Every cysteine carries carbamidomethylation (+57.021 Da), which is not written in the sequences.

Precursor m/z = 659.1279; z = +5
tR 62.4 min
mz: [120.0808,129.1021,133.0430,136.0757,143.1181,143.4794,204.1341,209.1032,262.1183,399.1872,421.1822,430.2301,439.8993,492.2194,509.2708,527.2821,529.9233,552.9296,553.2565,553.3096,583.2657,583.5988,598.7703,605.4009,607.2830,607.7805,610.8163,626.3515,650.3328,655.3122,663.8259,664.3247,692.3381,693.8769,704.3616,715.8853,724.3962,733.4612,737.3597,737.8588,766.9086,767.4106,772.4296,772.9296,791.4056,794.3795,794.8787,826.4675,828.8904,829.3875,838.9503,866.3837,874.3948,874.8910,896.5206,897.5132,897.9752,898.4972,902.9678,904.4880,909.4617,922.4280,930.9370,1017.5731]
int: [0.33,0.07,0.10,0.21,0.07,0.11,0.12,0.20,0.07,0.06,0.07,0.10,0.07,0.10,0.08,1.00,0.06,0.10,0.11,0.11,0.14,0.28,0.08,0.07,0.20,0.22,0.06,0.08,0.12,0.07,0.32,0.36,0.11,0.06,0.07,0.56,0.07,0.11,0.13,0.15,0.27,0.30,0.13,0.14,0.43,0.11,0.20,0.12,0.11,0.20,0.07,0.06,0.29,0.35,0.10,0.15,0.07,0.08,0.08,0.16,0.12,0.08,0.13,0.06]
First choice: AHESVNKDFGQIFNCLLPDAHASLVPPEGK with an M+1 precursor (0.45); or AHESVN(+0.98)KDFGQIFNCLLPDAHASLVPPEGK (0.25); or AHESVNKDFGQ(+0.98)IFNCLLPDAHASLVPPEGK (0.10); or AHESVNKDFGQIFN(+0.98)CLLPDAHASLVPPEGK (0.05)
Species: Caenorhabditis elegans; Neutral mass: 3290.603 Da (M+1 peak)
Peak assignments, taking the likeliest candidate: 120.0808 immonium F | 129.1021 y1-H2O | 133.0430 immonium C(cam) | 204.1341 y2 | 209.1032 b2 | 262.1183 internal FN | 421.1822 internal PDAH | 430.2301 y4 | 439.8993 y13^3 | 492.2194 internal PDAHA | 509.2708 y5-H2O | 527.2821 y5 | 529.9233 b14^3 | 583.2657 b15^3 | 583.5988 b15^3+i | 598.7703 b11-NH3^2 | 607.2830 b11^2 | 607.7805 b11^2+i | 610.8163 y12^2 | 626.3515 y6 | 650.3328 y13-H2O^2 | 655.3122 b12-NH3^2 | 663.8259 b12^2 | 664.3247 b12^2+i | 715.8853 y14^2 | 737.3597 b13^2 | 737.8588 b13^2+i | 772.4296 y15^2 | 772.9296 y15^2+i | 794.3795 b14^2 | 794.8787 b14^2+i | 826.4675 y8 | 874.3948 b15^2 | 874.8910 b15^2+i | 909.4617 y17^2 | 922.4280 b16-NH3^2 | 930.9370 b16^2

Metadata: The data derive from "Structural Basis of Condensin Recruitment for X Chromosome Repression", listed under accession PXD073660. Source organism: Caenorhabditis elegans. The sample: treatment: BS3 cross-linking; dose: 0.5 mM BS3; extract: in-gel trypsin digest of cross-linked bands. Digestion enzyme: trypsin. Recorded on Orbitrap Ascend.